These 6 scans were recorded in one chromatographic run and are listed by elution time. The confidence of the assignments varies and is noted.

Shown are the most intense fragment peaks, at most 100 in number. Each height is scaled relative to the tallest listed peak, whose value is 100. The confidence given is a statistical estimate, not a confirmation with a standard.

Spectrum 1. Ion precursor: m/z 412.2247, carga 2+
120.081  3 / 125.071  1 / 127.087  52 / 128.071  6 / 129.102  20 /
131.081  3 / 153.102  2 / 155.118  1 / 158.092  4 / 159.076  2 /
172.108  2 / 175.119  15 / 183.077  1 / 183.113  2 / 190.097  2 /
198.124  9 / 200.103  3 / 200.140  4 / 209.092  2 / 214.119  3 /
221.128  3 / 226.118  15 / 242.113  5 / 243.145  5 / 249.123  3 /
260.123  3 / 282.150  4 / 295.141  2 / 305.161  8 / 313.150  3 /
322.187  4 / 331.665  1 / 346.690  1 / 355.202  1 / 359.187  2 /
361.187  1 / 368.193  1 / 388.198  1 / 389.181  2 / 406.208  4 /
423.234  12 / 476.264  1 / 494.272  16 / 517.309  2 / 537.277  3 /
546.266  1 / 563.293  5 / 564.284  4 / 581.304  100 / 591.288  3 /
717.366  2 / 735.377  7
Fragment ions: {"y1": 175.119, "y2": 322.187, "y3": 423.234, "y4": 494.272, "y5": 581.304, "b2": 243.145, "y1-NH3": 158.092, "y2-NH3": 305.161, "y3-NH3": 406.208, "y4-H2O": 476.264, "y5-H2O": 563.293, "y5-H2O 2+": 282.150, "y6-NH3": 735.377, "y6-NH3 2+": 368.193, "b2-NH3": 226.118, "b3-NH3": 313.150, "internal-SA-CO": 131.081, "internal-SA": 159.076, "internal-TF-CO": 221.128, "internal-SAT-H2O": 242.113, "internal-TF": 249.123, "internal-SAT": 260.123, "F immonium": 120.081}
Peptide call: AK[Carbamyl]SATFR [75%] or [Carbamyl]-AKSATFR [15%]
The doubt is over which residue is modified.
Precursor neutral mass: 822.435 Da

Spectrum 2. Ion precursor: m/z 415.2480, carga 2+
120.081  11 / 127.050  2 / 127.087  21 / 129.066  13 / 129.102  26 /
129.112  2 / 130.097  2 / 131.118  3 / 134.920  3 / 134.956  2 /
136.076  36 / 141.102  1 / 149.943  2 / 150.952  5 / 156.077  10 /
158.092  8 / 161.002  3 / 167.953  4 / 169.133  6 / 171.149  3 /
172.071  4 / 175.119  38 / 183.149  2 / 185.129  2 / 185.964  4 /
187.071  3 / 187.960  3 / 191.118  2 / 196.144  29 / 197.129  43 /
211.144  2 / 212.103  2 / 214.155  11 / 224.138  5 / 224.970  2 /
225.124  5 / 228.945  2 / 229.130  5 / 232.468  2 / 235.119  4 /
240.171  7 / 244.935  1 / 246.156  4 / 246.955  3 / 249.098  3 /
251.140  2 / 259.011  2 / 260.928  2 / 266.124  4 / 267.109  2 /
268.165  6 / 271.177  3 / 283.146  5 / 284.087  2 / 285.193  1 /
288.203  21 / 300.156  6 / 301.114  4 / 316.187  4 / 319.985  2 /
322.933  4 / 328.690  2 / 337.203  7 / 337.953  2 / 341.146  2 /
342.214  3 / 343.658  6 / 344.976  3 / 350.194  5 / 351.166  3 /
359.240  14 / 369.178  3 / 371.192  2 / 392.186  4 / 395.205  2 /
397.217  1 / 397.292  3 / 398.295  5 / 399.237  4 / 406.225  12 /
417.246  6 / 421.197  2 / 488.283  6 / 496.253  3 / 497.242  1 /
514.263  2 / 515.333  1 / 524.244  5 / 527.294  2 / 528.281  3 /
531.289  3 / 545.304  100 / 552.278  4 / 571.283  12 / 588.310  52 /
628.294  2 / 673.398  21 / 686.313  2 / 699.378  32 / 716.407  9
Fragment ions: {"y1": 175.119, "y2": 246.156, "y3": 359.240, "y4": 488.283, "y5": 545.304, "y6": 716.407, "b2": 285.193, "b3": 342.214, "y1-NH3": 158.092, "y2-NH3": 229.130, "y5-H2O": 527.294, "y5-NH3": 528.281, "y6-NH3": 699.378, "y6-NH3 2+": 350.194, "b2-NH3": 268.165, "internal-GEL": 300.156, "internal-GELA": 371.192, "R immonium": 129.112}
Peptide call: IK[Carbamyl]GELAR [40%] or LK[Carbamyl]GELAR [40%]
These differ only by I and L, which have the same mass.
Precursor neutral mass: 828.481 Da

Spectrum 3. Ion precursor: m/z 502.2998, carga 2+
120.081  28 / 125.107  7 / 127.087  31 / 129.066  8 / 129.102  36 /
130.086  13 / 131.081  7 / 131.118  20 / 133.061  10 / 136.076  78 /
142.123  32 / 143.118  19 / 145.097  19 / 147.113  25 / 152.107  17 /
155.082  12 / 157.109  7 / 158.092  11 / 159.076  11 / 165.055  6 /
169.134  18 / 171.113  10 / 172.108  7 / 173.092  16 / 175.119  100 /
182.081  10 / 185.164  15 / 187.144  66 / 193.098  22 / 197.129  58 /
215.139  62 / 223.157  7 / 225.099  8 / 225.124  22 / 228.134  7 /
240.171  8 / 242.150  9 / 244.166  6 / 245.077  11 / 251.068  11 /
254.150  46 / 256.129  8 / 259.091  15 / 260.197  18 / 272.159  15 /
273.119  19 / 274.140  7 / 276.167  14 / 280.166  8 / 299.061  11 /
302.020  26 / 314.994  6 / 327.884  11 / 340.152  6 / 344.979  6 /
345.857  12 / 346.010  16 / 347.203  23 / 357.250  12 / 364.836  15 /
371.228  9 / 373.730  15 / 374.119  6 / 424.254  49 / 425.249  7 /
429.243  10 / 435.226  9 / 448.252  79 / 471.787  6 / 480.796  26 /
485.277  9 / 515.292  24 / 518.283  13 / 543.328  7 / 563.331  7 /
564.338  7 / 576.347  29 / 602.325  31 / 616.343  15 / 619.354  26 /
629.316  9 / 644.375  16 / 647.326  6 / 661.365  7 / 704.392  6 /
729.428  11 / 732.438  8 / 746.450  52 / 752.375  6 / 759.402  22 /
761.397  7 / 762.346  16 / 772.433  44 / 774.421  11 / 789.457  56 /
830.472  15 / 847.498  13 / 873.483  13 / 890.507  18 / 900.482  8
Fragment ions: {"y1": 175.119, "y2": 276.167, "y3": 347.203, "y4": 448.252, "y5": 619.354, "y6": 732.438, "y7": 789.457, "y8": 890.507, "b2": 215.139, "b3": 272.159, "y1-H2O": 157.109, "y1-NH3": 158.092, "y5-NH3": 602.325, "y7-NH3": 772.433, "y8-NH3": 873.483, "b2-H2O": 197.129, "b3-H2O": 254.150, "a2": 187.144, "a3": 244.166, "internal-TAT-H2O": 256.129, "internal-TAT": 274.140}
Peptide call: LTGLK[Carbamyl]TATR [90%]
Molecular formula: C42H78N14O14
Precursor neutral mass: 1002.585 Da
Order taken from the database: none

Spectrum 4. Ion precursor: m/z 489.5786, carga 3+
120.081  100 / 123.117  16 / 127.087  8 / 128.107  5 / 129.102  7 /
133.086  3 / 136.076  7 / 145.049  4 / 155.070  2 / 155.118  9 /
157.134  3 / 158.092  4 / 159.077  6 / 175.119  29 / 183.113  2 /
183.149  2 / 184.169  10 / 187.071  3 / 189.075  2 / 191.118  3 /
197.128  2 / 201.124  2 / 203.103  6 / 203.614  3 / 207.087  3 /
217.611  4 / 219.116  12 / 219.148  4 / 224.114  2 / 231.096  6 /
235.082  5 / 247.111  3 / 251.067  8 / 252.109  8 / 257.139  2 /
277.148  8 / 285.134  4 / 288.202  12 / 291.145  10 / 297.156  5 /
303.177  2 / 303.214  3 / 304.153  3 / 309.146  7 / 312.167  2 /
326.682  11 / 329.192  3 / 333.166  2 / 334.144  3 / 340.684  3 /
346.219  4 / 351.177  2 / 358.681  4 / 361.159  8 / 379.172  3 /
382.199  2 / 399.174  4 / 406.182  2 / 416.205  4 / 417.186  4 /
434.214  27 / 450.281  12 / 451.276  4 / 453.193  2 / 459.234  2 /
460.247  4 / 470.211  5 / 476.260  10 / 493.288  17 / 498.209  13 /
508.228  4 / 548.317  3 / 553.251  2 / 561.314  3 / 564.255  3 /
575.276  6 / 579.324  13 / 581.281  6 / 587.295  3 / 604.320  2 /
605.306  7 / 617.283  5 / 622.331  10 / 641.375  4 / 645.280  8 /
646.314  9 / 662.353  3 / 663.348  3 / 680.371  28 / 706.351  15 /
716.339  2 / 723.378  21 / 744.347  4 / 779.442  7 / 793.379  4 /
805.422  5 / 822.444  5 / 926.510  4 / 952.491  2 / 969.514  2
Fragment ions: {"y1": 175.119, "y2": 346.219, "y3": 493.288, "y4": 622.331, "y5": 723.378, "y6": 822.444, "y7": 969.514, "b2": 247.111, "b4": 498.209, "b5": 645.280, "b6": 744.347, "y1-NH3": 158.092, "y2-NH3": 329.192, "y3-NH3": 476.260, "y4-H2O": 604.320, "y4-NH3": 605.306, "y5-NH3": 706.351, "y6-NH3": 805.422, "y7-NH3": 952.491, "b2-CH4SO": 183.113, "b3-CH4SO": 297.156, "b4-CH4SO": 434.214, "b5-CH4SO": 581.281, "a2": 219.116, "a5": 617.283, "internal-VT": 201.124, "internal-TE-CO": 203.103, "internal-NH-CO": 224.114, "internal-TE": 231.096, "internal-NH": 252.109, "internal-HF-CO": 257.139, "internal-HF": 285.134, "internal-VNH": 351.177, "internal-NHF": 399.174, "F immonium": 120.081}
Peptide call: M[Oxidation]VNHFVTEFK[Carbamyl]R [90%]
Molecular formula: C65H99N19O18S
Precursor neutral mass: 1465.714 Da
Order taken from the database: M1-V2, N3-H4

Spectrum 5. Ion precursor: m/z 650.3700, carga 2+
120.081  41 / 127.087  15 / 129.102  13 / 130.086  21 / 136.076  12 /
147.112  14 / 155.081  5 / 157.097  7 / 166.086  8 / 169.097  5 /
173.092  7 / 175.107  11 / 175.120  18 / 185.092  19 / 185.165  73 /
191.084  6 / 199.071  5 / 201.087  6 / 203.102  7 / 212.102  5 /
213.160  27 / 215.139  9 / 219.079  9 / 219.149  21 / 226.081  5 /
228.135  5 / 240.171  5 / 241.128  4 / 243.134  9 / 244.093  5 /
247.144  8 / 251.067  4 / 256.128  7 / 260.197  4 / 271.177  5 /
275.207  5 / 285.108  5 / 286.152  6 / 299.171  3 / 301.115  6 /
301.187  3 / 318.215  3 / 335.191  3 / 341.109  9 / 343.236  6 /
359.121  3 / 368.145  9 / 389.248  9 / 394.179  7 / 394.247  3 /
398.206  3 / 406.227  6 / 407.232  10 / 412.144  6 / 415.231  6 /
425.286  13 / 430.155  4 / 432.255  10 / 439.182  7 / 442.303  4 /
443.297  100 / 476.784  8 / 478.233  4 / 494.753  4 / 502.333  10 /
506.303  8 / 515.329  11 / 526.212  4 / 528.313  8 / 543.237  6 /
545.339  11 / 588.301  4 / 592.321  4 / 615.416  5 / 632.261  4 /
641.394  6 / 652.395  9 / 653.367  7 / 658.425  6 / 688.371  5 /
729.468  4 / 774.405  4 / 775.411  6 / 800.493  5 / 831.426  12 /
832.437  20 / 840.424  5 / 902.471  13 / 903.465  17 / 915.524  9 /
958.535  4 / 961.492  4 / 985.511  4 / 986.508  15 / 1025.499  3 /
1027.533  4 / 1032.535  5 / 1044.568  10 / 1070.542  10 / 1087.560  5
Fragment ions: {"y1": 147.112, "y2": 318.215, "y3": 432.255, "y4": 545.339, "y5": 658.425, "y6": 729.468, "y8": 958.535, "y9": 1087.560, "b2": 213.160, "y1-H2O": 129.102, "y1-NH3": 130.086, "y2-NH3": 301.187, "y3-NH3": 415.231, "y4-NH3": 528.313, "y5-NH3": 641.394, "y9-NH3": 1070.542, "y10-NH3 2+": 592.321, "a2": 185.165, "internal-NAL": 299.171, "internal-DNA": 301.115, "internal-EDN-H2O": 341.109, "internal-EDN": 359.121, "internal-EDNA": 430.155}
Peptide call: VLEDNALLNK[Carbamyl]K [90%]
Molecular formula: C56H98N16O19
Precursor neutral mass: 1298.725 Da
Order taken from the database: V1-L2, D4-N5

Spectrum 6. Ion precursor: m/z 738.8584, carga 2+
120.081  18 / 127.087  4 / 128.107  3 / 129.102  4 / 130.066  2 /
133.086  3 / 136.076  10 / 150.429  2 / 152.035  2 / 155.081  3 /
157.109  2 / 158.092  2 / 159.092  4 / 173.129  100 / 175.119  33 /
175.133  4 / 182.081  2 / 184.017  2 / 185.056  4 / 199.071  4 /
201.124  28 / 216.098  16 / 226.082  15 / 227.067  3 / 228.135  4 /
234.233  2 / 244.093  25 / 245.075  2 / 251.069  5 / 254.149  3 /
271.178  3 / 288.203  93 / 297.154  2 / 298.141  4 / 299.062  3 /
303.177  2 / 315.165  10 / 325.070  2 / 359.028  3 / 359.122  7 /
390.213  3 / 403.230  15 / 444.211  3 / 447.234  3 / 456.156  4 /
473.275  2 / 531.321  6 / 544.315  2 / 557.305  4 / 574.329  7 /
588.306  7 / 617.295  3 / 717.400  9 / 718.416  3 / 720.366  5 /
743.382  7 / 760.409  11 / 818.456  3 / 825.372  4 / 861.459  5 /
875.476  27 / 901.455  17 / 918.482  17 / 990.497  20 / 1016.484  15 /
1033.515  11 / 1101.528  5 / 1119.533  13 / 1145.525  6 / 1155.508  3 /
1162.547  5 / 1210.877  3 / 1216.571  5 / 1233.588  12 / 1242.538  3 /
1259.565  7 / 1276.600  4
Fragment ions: {"y1": 175.119, "y2": 288.203, "y3": 403.230, "y4": 574.329, "y5": 760.409, "y6": 861.459, "y7": 918.482, "y8": 1033.515, "y9": 1162.547, "y10": 1276.600, "b2": 201.124, "b3": 315.165, "b4": 444.211, "y1-H2O": 157.109, "y1-NH3": 158.092, "y2-NH3": 271.178, "y4-NH3": 557.305, "y5-NH3": 743.382, "y7-NH3": 901.455, "y8-NH3": 1016.484, "y9-NH3": 1145.525, "y10-NH3": 1259.565, "b3-H2O": 297.154, "b3-NH3": 298.141, "a2": 173.129, "internal-NE-CO": 216.098, "internal-NE-H2O": 226.082, "internal-ED-H2O": 227.067, "internal-LN": 228.135, "internal-NE": 244.093, "internal-ED": 245.075, "internal-NED": 359.122, "W immonium": 159.092}
Peptide call: SLNEDGTWK[Carbamyl]DIR [90%]
Molecular formula: C62H97N19O23
Precursor neutral mass: 1475.702 Da
Order taken from the database: S1-L2

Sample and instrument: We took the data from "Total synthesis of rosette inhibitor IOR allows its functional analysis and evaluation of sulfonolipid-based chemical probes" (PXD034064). The study examines the function and protein binding partners of the bacterial sulfonolipid IOR-1A, an inhibitor of rosette formation in the choanoflagellate Salpingoeca rosetta. Synthetic photoaffinity IOR probes were applied to live cells or lysates of S. rosetta and of the bacteria Algoriphagus machipongonensis and Echinicola pacifica. After UV crosslinking, probe-bound proteins were enriched and identified by chemical proteomics. The sample was digested using trypsin.